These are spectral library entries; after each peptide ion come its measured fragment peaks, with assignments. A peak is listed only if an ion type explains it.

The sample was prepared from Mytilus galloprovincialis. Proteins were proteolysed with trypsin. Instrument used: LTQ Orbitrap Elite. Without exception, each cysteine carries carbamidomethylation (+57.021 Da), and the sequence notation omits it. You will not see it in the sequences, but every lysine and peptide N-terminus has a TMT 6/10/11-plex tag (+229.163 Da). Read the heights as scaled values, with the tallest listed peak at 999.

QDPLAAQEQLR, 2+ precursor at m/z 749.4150
101.071	47	imm(Q)
158.093	19	y1-NH3
175.119	82	y1
200.104	16	AQ internal
230.171	258	intact tag
258.109	19	QE internal
271.177	20	y2-NH3
282.182	19	PLA internal
288.205	19	y2
330.234	46	a1
358.229	62	b1
416.264	37	y3
473.257	415	b2
481.280	15	PLAAQ internal
570.309	139	b3
655.399	23	a4
683.394	68	b4
744.402	31	y6
754.428	102	b5
815.435	63	y7
825.465	85	b6
953.517	29	b7
1008.550	28	y9-NH3
1025.574	999	y9
1082.570	31	b8
1140.600	72	y10
Reliability: 99%

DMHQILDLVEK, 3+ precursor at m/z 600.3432
101.070	234	imm(Q)
110.071	225	imm(H)
201.124	28	LD-CO internal
229.119	30	LD internal
230.170	239	intact tag
342.202	34	ILD internal
345.198	146	b1
376.276	266	y1
448.243	91	a2
476.237	437	b2
487.308	28	y2-H2O
505.318	418	y2
585.302	208	a3
604.387	343	y3
613.297	999	b3
713.359	40	a4
717.474	123	y4
741.355	241	b4
832.499	322	y5
854.436	20	b5
945.584	201	y6
1058.672	34	y7
1082.550	25	b7
Reliability: 99%